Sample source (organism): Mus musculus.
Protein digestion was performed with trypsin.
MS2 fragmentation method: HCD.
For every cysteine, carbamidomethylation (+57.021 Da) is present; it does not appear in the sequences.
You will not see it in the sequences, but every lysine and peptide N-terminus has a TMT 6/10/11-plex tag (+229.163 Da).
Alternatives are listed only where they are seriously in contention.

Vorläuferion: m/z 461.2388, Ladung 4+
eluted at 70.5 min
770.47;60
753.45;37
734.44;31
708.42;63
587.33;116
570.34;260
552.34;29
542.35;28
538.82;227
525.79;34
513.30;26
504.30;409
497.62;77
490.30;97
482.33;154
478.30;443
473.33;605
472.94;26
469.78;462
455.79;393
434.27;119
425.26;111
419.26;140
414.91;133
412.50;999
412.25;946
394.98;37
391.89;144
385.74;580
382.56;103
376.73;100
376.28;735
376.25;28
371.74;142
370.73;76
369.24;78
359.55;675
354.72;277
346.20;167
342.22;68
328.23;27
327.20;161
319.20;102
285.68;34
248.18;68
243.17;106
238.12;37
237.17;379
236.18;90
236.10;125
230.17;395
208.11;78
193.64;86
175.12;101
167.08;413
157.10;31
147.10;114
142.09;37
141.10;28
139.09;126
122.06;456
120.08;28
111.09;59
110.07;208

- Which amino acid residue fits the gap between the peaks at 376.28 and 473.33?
  The two peaks differ by 97.05; this matches proline (P), residue mass 97.05.

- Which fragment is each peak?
  376.28: y1+, 473.33: y2+, 237.17: y2++, 193.64: b1++, 342.22: b4++, 770.47: b5+, 385.74: b5++, 434.27: b6++, 469.78: b7++, 542.35: y3-H3PO4+, 482.33: b2-NH3+, 753.45: b5-NH3+, 376.73: b5-H2O++, 425.26: b6-H2O++, 504.30: b8-H3PO4++, 230.17: cleaved tag

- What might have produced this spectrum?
  RLPSSPAS(ph)PS(ph)PK 0.99

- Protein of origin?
  Band 4.1-like protein 1 (Epb41l1, Q9Z2H5), residues 537 to 548.

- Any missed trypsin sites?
  missed=1; after R1.